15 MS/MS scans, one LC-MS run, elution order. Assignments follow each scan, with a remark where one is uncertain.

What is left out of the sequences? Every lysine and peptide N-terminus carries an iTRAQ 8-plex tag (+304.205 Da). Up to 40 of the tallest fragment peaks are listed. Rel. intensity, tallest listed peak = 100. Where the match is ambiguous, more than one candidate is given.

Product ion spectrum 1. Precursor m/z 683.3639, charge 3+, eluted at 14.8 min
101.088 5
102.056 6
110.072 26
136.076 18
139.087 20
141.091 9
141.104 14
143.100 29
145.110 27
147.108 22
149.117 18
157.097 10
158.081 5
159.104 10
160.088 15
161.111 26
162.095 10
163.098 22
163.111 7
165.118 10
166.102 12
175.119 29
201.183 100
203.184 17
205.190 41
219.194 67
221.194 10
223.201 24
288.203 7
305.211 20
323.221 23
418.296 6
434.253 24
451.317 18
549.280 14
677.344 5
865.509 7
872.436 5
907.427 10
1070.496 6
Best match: EDQTEYIEEKR
P(correct): 0.90
Calculated monoisotopic mass: 2047.0683 Da
Bond coverage: 7 of 10
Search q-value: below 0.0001
Protein's organism: Acanthochromis polyacanthus
Measured neutral mass: 2047.070 Da
What each peak is:
102.056 immonium E
136.076 immonium Y
175.119 y1
305.211 intact tag
434.253 b1
549.280 b2
677.344 b3
865.509 y4
907.427 b5
1070.496 b6

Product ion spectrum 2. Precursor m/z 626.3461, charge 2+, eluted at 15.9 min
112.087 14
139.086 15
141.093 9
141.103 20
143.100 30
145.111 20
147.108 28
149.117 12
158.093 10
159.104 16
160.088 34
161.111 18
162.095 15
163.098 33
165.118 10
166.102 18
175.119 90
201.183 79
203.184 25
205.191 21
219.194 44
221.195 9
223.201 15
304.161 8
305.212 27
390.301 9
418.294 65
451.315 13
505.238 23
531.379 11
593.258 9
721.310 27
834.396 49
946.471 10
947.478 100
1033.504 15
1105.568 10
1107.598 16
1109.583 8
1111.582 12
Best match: LLSESNER
P(correct): 0.98
Calculated monoisotopic mass: 1250.6773 Da
Bond coverage: 5 of 7
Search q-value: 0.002
Measured neutral mass: 1250.678 Da
What each peak is:
112.087 immonium R-17
158.093 y1-17
175.119 y1
304.161 y2
305.212 intact tag
390.301 a1
418.294 b1
505.238 y4
531.379 b2
721.310 y6
834.396 y7

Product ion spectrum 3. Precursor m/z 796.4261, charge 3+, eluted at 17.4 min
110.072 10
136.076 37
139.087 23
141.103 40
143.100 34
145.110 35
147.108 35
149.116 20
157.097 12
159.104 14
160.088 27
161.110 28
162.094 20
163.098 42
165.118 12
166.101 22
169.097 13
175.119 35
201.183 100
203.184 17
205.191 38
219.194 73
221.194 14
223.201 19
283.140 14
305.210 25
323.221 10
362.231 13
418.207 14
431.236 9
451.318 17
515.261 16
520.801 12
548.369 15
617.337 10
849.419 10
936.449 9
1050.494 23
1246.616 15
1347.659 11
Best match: MKGDTPVNSTMSVGQAR
P(correct): 0.90
Calculated monoisotopic mass: 2386.2558 Da
Bond coverage: 8 of 16
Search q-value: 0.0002
Protein's organism: Acanthochromis polyacanthus
Measured neutral mass: 2386.256 Da
What each peak is:
175.119 y1
305.210 intact tag
431.236 y4
520.801 b4^2
617.337 y6
849.419 y8
936.449 y9
1050.494 y10
1246.616 y12
1347.659 y13

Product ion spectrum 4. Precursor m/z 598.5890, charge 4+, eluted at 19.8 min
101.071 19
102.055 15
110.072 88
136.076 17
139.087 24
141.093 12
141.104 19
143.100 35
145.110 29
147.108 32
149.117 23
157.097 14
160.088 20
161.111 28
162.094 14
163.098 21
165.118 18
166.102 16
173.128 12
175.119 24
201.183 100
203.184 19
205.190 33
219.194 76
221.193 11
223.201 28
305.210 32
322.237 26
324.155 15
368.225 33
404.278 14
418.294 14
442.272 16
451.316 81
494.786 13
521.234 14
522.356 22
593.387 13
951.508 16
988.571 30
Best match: EREVGIPPEQSLETAK
P(correct): 0.60
Runners-up: none of these, 0.40
Measured neutral mass: 2390.327 Da
What each peak is:
101.071 immonium Q
102.055 immonium E
451.316 y1
494.786 b6^2
522.356 y2
988.571 b6

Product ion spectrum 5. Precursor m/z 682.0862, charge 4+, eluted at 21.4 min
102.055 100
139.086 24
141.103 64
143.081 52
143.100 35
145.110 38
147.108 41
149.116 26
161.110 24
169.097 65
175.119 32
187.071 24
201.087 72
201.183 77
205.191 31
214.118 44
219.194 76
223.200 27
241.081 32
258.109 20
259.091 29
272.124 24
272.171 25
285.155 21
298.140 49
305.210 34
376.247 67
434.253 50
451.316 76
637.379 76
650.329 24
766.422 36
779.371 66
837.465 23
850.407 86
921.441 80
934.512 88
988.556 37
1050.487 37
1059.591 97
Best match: ESEEAAEEGAAAAAAEPAEGEK
P(correct): 0.99
Calculated monoisotopic mass: 2724.3187 Da
Bond coverage: 11 of 21
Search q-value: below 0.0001
Protein's organism: Acanthochromis polyacanthus
Measured neutral mass: 2724.316 Da
What each peak is:
102.055 immonium E
214.118 int AAA
258.109 int EGA
272.124 int EAA
285.155 int AAAA
298.140 int AEP
305.210 intact tag
434.253 b1
451.316 y1
637.379 y3
650.329 b3
766.422 y4
779.371 b4
837.465 y5
850.407 b5
921.441 b6
934.512 y6
1050.487 b7

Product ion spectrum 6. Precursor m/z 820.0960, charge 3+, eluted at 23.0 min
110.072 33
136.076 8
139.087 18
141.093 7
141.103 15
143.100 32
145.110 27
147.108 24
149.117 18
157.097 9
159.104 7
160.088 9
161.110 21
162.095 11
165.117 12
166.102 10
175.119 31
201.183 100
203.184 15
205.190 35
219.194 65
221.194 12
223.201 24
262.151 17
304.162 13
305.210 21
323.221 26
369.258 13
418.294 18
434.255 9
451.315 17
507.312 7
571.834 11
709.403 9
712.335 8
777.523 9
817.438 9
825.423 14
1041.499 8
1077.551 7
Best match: KFEEFQTDLAAHEER
P(correct): 0.99
Calculated monoisotopic mass: 2457.2750 Da
Bond coverage: 8 of 14
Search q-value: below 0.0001
Protein's organism: Acanthochromis polyacanthus
Measured neutral mass: 2457.266 Da
What each peak is:
110.072 immonium H
175.119 y1
304.162 y2
369.258 b1^2
507.312 b3^2
571.834 b4^2
709.403 b6^2
712.335 y6
817.438 b8^2
825.423 y7
1041.499 y9

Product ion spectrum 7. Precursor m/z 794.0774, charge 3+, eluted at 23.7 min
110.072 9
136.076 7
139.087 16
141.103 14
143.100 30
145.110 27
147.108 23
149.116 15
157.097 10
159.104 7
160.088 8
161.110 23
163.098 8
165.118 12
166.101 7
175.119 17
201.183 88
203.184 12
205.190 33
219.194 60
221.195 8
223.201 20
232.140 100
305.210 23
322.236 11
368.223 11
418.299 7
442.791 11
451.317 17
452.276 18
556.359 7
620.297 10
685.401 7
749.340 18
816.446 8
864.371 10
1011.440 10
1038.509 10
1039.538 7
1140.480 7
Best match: FKLNEEFDETTADGR
P(correct): 0.99
Calculated monoisotopic mass: 2379.2168 Da
Bond coverage: 10 of 14
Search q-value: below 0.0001
Protein's organism: Acanthochromis polyacanthus
Measured neutral mass: 2379.210 Da
What each peak is:
175.119 y1
232.140 y2
305.210 intact tag
442.791 b2^2
452.276 b1
556.359 b4^2
620.297 y6
685.401 b6^2
749.340 y7
816.446 b8^2
864.371 y8
1011.440 y9
1140.480 y10

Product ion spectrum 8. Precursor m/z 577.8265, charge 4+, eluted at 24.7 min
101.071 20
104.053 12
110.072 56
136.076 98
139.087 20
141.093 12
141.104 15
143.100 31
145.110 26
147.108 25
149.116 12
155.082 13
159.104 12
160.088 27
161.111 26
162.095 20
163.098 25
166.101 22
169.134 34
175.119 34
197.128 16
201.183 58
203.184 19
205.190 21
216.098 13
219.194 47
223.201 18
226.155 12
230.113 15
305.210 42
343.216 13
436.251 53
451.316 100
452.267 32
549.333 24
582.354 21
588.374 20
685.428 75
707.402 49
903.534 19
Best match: MLTGPVYSQSAALPHK
P(correct): 0.90
Calculated monoisotopic mass: 2307.2870 Da
Bond coverage: 6 of 15
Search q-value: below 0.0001
Protein's organism: Acanthochromis polyacanthus
Measured neutral mass: 2307.277 Da
What each peak is:
101.071 immonium Q
104.053 immonium M
110.072 immonium H
136.076 immonium Y
155.082 int GP
169.134 int PV-28
197.128 int PV
216.098 int SQ
230.113 int SAA
305.210 intact tag
343.216 y3^2
436.251 b1
451.316 y1
549.333 b2
588.374 y2
685.428 y3
707.402 b4

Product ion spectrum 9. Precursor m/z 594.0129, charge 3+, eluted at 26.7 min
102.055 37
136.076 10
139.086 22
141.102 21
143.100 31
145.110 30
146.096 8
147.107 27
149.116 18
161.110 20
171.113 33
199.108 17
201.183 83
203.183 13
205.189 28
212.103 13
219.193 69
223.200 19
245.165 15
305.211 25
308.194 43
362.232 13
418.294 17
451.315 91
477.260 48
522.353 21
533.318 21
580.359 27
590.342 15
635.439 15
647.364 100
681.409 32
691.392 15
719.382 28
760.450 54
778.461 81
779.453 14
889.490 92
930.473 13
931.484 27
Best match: GDLGIEIPTEK
P(correct): 0.99
Calculated monoisotopic mass: 1779.0239 Da
Bond coverage: 10 of 10
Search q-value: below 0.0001
Measured neutral mass: 1779.017 Da
What each peak is:
102.055 immonium E
171.113 int LG
199.108 int PT
305.211 intact tag
362.232 b1
451.315 y1
477.260 b2
580.359 y2
590.342 b3
647.364 b4
681.409 y3
760.450 b5
778.461 y4
889.490 b6

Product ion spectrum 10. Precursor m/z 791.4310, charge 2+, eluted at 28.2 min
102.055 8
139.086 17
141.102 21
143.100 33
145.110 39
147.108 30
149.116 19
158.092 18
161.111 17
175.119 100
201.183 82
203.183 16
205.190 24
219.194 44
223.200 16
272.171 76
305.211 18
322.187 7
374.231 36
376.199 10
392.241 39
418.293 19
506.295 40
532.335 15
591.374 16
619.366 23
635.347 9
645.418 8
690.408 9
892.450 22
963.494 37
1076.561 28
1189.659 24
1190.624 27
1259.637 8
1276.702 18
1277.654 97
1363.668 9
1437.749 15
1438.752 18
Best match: SNLAGAEELFAR
P(correct): 0.99
Calculated monoisotopic mass: 1580.8465 Da
Bond coverage: 8 of 11
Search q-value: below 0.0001
Measured neutral mass: 1580.847 Da
What each peak is:
102.055 immonium E
158.092 y1-17
175.119 y1
305.211 intact tag
376.199 y3-17
392.241 b1
506.295 b2
591.374 a3
619.366 b3
635.347 y5
690.408 b4
892.450 y8
963.494 y9
1076.561 b8
1189.659 b9
1190.624 y11

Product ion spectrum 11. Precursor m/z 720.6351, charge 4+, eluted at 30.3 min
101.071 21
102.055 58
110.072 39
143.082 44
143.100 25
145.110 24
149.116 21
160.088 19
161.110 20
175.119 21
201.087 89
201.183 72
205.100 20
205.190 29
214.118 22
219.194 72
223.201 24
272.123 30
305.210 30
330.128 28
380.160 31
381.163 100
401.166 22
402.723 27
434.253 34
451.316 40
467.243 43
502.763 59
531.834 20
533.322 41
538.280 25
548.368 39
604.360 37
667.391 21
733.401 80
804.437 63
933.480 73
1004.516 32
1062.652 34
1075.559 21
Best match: EVAEAEAAAAAEEAAEGSLTRPK
P(correct): 0.99
Calculated monoisotopic mass: 2878.5134 Da
Bond coverage: 12 of 22
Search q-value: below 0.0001
Measured neutral mass: 2878.511 Da
What each peak is:
102.055 immonium E
214.118 int AAA
272.123 int AEA
305.210 intact tag
330.128 int EAE
401.166 int AEAE
434.253 b1
451.316 y1
531.834 y7^2
533.322 b2
548.368 y2
604.360 b3
667.391 y10^2
733.401 b4
804.437 b5
933.480 b6
1004.516 b7
1062.652 y7
1075.559 b8

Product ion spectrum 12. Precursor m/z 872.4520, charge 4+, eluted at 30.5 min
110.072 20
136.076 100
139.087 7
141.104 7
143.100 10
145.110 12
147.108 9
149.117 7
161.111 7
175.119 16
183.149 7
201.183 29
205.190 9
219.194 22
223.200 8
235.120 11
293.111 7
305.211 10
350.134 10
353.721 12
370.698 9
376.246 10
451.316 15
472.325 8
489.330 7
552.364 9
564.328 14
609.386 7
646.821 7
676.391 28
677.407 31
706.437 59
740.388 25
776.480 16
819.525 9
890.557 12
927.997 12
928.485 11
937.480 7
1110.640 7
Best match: TTGIVLDAGDGVTHNVPVYEGYALPHAIM[+15.9949]R
P(correct): 0.60
Runners-up: none of these, 0.40
Measured neutral mass: 3485.779 Da
What each peak is:
110.072 immonium H
136.076 immonium Y
175.119 y1
305.211 intact tag
350.134 int YEG
370.698 y6^2
564.328 b3
676.391 y6-64
677.407 b4
740.388 y6
776.480 b5
927.997 b16^2
937.480 y26^3

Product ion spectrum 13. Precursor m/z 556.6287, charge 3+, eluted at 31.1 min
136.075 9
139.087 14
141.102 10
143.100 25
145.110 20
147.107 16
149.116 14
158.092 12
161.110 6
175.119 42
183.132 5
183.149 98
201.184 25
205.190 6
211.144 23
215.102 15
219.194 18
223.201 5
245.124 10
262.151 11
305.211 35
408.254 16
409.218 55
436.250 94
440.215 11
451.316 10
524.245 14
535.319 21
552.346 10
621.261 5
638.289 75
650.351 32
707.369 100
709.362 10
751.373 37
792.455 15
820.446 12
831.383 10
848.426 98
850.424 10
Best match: MVDGLPINDFSR
P(correct): 0.99
Calculated monoisotopic mass: 1666.8655 Da
Bond coverage: 11 of 11
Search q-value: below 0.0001
Measured neutral mass: 1666.864 Da
What each peak is:
158.092 y1-17
175.119 y1
183.149 int LP-28
211.144 int LP
215.102 int VD
245.124 y2-17
262.151 y2
305.211 intact tag
408.254 a1
409.218 y3
436.250 b1
440.215 int PIND
524.245 y4
535.319 b2
621.261 y5-17
638.289 y5
650.351 b3
707.369 b4
751.373 y6
792.455 a5
820.446 b5
848.426 y7

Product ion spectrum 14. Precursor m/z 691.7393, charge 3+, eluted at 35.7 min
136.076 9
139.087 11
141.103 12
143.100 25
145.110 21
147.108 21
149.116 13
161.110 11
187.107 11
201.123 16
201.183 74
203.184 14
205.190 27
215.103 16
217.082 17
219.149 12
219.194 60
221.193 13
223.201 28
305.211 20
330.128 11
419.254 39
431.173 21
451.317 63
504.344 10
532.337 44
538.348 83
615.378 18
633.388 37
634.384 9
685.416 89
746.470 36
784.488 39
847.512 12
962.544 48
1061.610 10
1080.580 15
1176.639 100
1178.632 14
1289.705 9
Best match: NITLTDVDIVFSK
P(correct): 0.99
Calculated monoisotopic mass: 2072.1979 Da
Bond coverage: 12 of 12
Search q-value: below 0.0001
Protein's organism: Acanthochromis polyacanthus
Measured neutral mass: 2072.196 Da
What each peak is:
187.107 int DV-28
215.103 int DV
217.082 int TD
305.211 intact tag
330.128 int DVD
419.254 b1
431.173 int TDVD
451.317 y1
504.344 a2
532.337 b2
538.348 y2
615.378 b3-18
633.388 b3
685.416 y3
746.470 b4
784.488 y4
847.512 b5
962.544 b6
1061.610 b7
1176.639 b8

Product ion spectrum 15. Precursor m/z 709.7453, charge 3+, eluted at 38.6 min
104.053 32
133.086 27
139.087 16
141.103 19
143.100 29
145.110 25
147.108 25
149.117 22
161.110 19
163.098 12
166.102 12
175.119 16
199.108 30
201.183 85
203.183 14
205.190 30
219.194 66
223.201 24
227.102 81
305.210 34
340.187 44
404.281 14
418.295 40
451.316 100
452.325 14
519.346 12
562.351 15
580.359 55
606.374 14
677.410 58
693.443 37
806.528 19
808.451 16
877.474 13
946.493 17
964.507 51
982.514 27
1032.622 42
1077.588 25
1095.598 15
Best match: LTSAMSSLPELLEK
P(correct): 0.99
Calculated monoisotopic mass: 2126.2118 Da
Bond coverage: 11 of 13
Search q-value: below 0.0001
Measured neutral mass: 2126.214 Da
What each peak is:
104.053 immonium M
199.108 int PE-28
227.102 int PE
305.210 intact tag
340.187 int LPE
418.295 b1
451.316 y1
519.346 b2
562.351 y2-18
580.359 y2
606.374 b3
677.410 b4
693.443 y3
806.528 y4
808.451 b5
877.474 b6-18
964.507 b7-18
982.514 b7
1032.622 y6
1077.588 b8-18
1095.598 b8

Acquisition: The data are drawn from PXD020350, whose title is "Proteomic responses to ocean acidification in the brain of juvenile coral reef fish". The analysed material came from Acanthochromis polyacanthus. Experimental condition: material: whole brain; time: juvenile, 5 weeks old; extract: protein, tryptic peptides, SCX fractionated; mixed channels: control and elevated CO2 (short-term, long-term, inter-generational) for sensitive and tolerant parental phenotypes. Proteolytic enzyme: trypsin. Instrument: Q Exactive HF.